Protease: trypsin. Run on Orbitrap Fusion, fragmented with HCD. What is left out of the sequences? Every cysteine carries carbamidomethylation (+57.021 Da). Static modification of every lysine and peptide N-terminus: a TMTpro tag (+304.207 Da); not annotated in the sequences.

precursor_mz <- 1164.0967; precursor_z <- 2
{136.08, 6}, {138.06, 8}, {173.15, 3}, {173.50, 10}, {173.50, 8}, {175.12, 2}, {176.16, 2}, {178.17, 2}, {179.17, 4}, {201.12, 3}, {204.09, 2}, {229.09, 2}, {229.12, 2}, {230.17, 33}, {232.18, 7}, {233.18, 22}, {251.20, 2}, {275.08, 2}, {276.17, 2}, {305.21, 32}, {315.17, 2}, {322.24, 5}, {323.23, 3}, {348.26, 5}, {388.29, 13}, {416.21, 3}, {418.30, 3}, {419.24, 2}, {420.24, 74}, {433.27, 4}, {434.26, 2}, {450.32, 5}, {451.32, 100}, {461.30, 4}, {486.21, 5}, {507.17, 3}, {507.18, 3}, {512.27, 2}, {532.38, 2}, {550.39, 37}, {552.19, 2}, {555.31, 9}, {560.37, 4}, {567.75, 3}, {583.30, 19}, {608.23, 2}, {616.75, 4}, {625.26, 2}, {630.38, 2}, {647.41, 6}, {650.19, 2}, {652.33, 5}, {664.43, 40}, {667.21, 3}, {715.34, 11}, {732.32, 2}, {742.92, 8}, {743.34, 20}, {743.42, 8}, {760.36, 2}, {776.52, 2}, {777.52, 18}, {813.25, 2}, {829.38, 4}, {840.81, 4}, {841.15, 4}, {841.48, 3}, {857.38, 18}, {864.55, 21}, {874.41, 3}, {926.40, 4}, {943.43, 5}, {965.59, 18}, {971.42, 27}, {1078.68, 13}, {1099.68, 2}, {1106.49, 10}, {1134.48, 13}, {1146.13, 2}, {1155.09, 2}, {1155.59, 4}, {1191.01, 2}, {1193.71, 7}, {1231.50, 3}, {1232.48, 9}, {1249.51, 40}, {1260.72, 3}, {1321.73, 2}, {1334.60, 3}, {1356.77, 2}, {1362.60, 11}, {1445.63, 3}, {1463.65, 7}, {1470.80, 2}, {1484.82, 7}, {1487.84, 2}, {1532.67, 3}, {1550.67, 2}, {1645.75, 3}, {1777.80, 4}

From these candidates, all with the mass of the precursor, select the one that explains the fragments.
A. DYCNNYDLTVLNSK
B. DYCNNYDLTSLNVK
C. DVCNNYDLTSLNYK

Option: B; peptide: DYCNNYDLTSLNVK. Matching b and y ions: 16 for A, 20 for B and 2 for C.

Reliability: 99%
What each peak is: 136.08 imm Y; 201.12 internal SL; 229.09 internal NN; 229.12 internal DL; 275.08 internal CN; 305.21 tag ion; 315.17 internal SLN; 416.21 internal TSLN; 420.24 b1+; 451.32 y1+; 507.18 internal NNYD; 532.38 y2-H2O+; 550.39 y2+; 552.19 internal YCNN; 555.31 a2+; 583.30 b2+; 647.41 y3-NH3+; 664.43 y3+; 715.34 a3+; 743.34 b3+; 777.52 y4+; 829.38 a4+; 857.38 b4+; 864.55 y5+; 943.43 a5+; 965.59 y6+; 971.42 b5+; 1078.68 y7+; 1106.49 a6+; 1134.48 b6+; 1155.09 parent-H2O++; 1155.59 parent-NH3++; 1193.71 y8+; 1231.50 b7-H2O+; 1232.48 b7-NH3+; 1249.51 b7+; 1334.60 a8+; 1356.77 y9+; 1362.60 b8+; 1445.63 b9-H2O+; 1463.65 b9+; 1532.67 b10-H2O+; 1550.67 b10+; 1645.75 b11-H2O+; 1777.80 b12+